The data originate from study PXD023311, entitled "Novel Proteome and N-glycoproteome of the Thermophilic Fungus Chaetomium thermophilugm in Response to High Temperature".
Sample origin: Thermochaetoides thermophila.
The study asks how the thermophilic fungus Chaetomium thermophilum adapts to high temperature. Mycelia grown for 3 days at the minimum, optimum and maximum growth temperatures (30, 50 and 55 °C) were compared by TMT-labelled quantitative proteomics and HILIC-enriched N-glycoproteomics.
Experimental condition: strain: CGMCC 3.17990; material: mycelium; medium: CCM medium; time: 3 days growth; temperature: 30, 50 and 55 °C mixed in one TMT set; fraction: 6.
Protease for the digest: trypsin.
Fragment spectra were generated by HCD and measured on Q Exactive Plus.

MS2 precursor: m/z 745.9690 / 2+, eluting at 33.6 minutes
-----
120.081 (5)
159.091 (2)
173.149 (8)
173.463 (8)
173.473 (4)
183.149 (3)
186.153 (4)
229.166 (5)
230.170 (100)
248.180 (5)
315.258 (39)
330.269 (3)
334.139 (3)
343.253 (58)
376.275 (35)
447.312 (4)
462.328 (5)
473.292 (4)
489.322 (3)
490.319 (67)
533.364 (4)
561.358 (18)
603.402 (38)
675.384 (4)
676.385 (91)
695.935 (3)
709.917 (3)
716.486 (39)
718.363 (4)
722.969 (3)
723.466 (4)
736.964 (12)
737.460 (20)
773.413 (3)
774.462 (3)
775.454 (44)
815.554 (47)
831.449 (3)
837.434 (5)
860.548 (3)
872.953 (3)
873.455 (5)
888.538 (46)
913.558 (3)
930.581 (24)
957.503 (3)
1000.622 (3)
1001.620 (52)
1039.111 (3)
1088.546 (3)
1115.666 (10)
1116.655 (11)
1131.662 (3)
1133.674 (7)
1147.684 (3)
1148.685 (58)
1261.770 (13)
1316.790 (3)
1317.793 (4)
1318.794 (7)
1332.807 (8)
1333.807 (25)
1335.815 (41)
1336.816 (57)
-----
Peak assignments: 120.08 Imm-F | 230.17 whole tag | 315.26 a1 | 334.14 internal FAD | 343.25 b1 | 376.28 y1 | 462.33 a2 | 473.29 y2-NH3 | 490.32 b2 | 533.36 a3 | 561.36 b3 | 603.40 y3 | 676.39 b4 | 716.49 y4 | 736.96 precursor-H2O(2+) | 737.46 precursor-NH3(2+) | 775.45 b5 | 815.55 y5 | 860.55 a6 | 888.54 b6 | 913.56 y6-NH3 | 930.58 y6 | 1001.62 b7 | 1115.67 b8 | 1131.66 y8-NH3 | 1148.69 y8
Candidate peptides:
* [TMT6plex]-IFADVLLNK[TMT6plex] | confident
Molecular formula: C65[13C]8H121N13[15N]2O17
Matched intensity: 74%
Precursor neutral mass: 1489.923 Da
Residues whose order the peaks leave open: none